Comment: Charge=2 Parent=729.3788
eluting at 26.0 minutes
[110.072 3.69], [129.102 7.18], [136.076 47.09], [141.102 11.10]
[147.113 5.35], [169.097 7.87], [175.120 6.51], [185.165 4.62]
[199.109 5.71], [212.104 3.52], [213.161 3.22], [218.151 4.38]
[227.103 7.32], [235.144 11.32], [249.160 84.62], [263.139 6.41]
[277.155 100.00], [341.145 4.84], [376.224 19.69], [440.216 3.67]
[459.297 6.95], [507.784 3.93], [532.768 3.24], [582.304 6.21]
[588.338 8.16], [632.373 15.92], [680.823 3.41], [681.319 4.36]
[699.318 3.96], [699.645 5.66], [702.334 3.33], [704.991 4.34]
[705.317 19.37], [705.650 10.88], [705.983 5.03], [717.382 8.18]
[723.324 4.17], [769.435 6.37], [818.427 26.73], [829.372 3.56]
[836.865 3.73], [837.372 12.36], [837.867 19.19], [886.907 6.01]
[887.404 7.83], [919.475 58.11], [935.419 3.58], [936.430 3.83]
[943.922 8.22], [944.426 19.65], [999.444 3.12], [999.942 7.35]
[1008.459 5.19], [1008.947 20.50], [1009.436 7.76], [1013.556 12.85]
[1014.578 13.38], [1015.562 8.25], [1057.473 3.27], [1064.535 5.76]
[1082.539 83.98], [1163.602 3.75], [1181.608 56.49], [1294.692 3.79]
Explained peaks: 147.113 is y1 | 218.151 is y2 | 459.297 is y4 | 588.338 is y5 | 717.382 is y6 | 818.427 is y7 | 919.475 is y8 | 1082.539 is y9 | 1181.608 is y10 | 1294.692 is y11 | 277.155 is b2 | 376.224 is b3 | 129.102 is y1-18 | 1064.535 is y9-18 | 532.768 is y9-18(2+) | 1163.602 is y10-18 | 582.304 is y10-18(2+) | 249.160 is a2 | 185.165 is internal LV-28 | 213.161 is internal LV | 235.144 is internal VY-28 | 263.139 is internal VY | 136.076 is immonium Y
Proposed sequence: YLVYTTEEQLAK - 99%
Mods: none
Elemental formula: C67H104N14O22
Precursor mass error: -1.3 ppm
Explained intensity: 64%
Backbone bonds with an ion: 10 of 11
Species: Methanococcus maripaludis
Observed mass: 1456.743 Da

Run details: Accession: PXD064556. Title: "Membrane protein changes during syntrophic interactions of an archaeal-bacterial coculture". The study's record names Nitratidesulfovibrio vulgaris str. Hildenborough and Methanococcus maripaludis S2. Experimental condition: treatment: monoculture; material: whole cells; medium: CCMA medium, anaerobic, 37 °C; time: stationary phase. The protein sample was treated with trypsin for digestion. Instrument: Orbitrap Exploris 480 (fragmentation by HCD).